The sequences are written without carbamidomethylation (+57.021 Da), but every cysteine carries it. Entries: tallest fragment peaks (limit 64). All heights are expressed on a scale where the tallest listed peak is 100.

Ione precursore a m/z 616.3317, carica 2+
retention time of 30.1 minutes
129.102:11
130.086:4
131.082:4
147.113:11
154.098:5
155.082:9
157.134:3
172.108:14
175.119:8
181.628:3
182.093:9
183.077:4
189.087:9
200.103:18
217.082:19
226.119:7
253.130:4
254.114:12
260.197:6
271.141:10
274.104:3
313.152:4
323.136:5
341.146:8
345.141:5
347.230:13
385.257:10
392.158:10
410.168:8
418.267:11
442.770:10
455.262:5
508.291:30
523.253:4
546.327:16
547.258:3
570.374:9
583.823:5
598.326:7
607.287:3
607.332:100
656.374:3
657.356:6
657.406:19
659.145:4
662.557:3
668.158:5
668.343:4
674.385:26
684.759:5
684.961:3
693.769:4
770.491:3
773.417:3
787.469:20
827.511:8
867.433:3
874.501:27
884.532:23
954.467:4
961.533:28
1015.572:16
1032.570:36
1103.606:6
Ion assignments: y1 at 175.119, a2 at 189.087, b2 at 217.082, y3 at 385.257, y9²⁺ at 442.770, y10²⁺ at 508.291, y5 at 570.374, y6 at 657.406, y7 at 770.491, y8 at 827.511, y9 at 884.532, y10 at 1015.572
Putative peptide: SEMGGLSGKPLR
Chance of being right: 0.95
Modified residues: none; Precursor mass error: +7.9 ppm; Intensity explained: 23%; Backbone bonds with an ion: 8 of 11; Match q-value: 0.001; Species: Cricetulus griseus; Order not fixed by the main ion series: S1-E2, G8-K9, P10-L11
Probably co-isolated: QAASSLQQASLK [z=2] - y1 at 147.113, b2 at 200.103, y2 at 260.197, b3 at 271.141, y3 at 347.230, y4 at 418.267, y5 at 546.327, y6 at 674.385, y7 at 787.469, y8 at 874.501, y9 at 961.533, y10 at 1032.570, y11 at 1103.606

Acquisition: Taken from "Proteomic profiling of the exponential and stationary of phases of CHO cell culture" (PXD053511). This sample is of Cricetulus griseus origin. The sample: strain: CHO-K1GS (non-antibody producing); material: cell pellet; medium: CD FortiCHO with 4 mM L-glutamine; treatment: cycloheximide before harvest; dose: 100 µg/ml for 5 min; time: 96 h (exponential phase). The digesting enzyme was trypsin. Instrument: Orbitrap Eclipse, HCD.